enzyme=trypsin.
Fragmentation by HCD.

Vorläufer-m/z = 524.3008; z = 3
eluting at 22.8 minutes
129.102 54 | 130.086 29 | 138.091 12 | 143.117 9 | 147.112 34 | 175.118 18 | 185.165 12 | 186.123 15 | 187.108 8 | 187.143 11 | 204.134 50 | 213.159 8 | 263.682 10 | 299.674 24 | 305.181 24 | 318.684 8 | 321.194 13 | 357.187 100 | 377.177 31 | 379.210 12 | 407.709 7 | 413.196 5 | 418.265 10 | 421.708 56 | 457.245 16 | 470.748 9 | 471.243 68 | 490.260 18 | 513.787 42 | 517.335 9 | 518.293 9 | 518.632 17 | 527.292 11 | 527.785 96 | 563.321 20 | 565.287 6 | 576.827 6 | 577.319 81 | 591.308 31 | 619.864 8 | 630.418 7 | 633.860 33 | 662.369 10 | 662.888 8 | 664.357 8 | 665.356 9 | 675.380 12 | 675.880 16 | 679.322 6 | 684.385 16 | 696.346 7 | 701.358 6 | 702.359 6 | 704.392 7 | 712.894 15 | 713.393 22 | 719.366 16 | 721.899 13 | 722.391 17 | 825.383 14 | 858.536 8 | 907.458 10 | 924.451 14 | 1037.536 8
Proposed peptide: [Carbamidomethyl]-IRRDDEVIVLTGK (0.35); IRRD[Carbamidomethyl]DEVIVLTGK (0.25)
These differ only in where the modification sits.
Annotated peaks for the first candidate:
- b5^2, 357.187
- b8^2, 527.785
- b9^2, 577.319
- b7^2, 471.243
- b6^2, 421.708
- y1-H2O, 129.102
- y2, 204.134
- y1, 147.112
- b10^2, 633.860
- y1-NH3, 130.086
- b4^2, 299.674
- y3, 305.181
- b12^2 iso1, 713.393
- precursor-H2O^3 iso1, 518.632
- b11-H2O^2 iso1, 675.880
- b11^2, 684.385
- y2-H2O, 186.123
- b12^2, 712.894
- b6-NH3, 825.383
- b7-NH3, 924.451
- b11-H2O^2, 675.380
- internal-VI-CO, 185.165
- y4, 418.265
- precursor-H2O^3, 518.293
- a1, 143.117
- y5, 517.335
- y2-NH3, 187.108
- internal-VI, 213.159
- b8-NH3, 1037.536
- y8, 858.536
- y6, 630.418
- b5-NH3, 696.346
- b6-NH3^2, 413.196